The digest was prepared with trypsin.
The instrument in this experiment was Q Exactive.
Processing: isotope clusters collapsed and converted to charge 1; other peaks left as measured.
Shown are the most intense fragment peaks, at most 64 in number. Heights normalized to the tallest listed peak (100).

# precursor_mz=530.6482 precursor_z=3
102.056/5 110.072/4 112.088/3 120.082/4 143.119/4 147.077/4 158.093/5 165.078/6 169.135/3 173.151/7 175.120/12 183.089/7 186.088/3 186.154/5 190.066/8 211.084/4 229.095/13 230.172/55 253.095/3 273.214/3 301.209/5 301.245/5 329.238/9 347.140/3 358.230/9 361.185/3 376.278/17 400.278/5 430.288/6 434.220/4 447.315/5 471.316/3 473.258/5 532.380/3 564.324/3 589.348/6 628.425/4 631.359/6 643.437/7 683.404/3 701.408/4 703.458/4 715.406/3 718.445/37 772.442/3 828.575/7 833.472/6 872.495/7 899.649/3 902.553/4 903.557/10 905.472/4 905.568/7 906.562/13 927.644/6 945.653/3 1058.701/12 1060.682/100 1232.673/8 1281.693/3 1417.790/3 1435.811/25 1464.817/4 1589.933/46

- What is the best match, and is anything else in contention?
  (tmt)-VTVVQ(deam)DGERK(tmt) (prob. 99%)

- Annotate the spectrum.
  immonium E = 102.056, immonium R-NH3 = 112.088, whole tag = 230.172, a1 = 301.245, b1 = 329.238, y1 = 376.278, b2 = 430.288, y2 = 532.380, b4 = 628.425, y9(2+) = 631.359, y4 = 718.445, y5 = 833.472, b6 = 872.495, precursor = 1589.933

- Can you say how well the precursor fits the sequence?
  The error is +2.4 ppm, given a calculated m/z of 530.6469.

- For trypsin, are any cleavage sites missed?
  Missed sites: 1, after R9.